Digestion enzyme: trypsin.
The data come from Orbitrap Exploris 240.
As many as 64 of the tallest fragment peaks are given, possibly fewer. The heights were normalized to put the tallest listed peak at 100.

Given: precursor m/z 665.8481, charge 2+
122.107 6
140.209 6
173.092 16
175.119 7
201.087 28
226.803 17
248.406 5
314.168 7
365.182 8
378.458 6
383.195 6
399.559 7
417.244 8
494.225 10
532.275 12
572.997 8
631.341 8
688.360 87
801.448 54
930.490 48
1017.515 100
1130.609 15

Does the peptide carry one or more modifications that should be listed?
Nope.

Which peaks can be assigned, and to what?
y1 +R at 175.119, y3 +LE at 417.244, y4 +D at 532.275, y5 +V at 631.341, y6 +G at 688.360, y7 +L at 801.448, y8 +E at 930.490, y9 +S at 1017.515, y10 +L at 1130.609, b2 +EA at 201.087, b3 +L at 314.168, b4-H2O at 383.195, a2 at 173.092

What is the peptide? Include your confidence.
EALSELGVDLER (confidence 99%)

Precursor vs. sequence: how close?
Calculation gives m/z 665.8461, hence an error of +3.0 ppm.

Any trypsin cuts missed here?
It has none.